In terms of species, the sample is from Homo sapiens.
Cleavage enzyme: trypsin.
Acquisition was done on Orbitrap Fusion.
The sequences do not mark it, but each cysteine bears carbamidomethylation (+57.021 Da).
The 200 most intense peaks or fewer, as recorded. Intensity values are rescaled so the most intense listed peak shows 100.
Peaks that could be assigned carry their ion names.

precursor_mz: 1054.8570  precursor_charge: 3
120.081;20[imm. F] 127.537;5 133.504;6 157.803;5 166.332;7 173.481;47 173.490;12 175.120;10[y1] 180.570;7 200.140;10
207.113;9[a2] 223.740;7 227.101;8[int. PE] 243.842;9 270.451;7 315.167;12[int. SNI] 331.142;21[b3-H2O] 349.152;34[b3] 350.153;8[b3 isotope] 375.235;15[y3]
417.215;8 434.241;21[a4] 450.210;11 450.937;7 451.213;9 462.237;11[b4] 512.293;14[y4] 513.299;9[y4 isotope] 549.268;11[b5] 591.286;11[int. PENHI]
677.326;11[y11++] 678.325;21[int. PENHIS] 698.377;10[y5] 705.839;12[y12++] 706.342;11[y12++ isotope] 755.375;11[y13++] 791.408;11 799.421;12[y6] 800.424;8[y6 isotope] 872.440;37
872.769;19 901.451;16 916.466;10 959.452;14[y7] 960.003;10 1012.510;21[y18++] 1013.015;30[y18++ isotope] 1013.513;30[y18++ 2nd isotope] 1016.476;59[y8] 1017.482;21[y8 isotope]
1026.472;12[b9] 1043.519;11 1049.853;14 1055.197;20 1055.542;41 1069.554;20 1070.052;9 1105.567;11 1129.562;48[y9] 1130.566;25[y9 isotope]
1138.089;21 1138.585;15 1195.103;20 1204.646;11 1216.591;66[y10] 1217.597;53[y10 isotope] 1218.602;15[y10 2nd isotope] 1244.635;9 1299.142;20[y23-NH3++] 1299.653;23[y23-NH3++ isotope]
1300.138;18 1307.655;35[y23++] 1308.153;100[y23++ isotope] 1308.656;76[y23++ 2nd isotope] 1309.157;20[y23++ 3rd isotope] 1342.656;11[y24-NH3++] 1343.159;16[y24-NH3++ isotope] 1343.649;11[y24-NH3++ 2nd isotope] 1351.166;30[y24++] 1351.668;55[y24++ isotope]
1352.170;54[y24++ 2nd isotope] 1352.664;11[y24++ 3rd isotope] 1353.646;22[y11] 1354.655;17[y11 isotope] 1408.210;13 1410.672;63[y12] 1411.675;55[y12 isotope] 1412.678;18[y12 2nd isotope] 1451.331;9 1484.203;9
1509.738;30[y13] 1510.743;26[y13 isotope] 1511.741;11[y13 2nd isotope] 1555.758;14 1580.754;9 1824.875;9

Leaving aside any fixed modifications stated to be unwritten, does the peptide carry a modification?
No, there is none to report.

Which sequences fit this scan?
FSNISPENHISLTNVVGHSLGCTWHSLR
How sure: firm, 99%

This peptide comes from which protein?
Interferon-inducible double-stranded RNA-dependent protein kinase activator A (PRKRA, O75569), residues 192 to 219.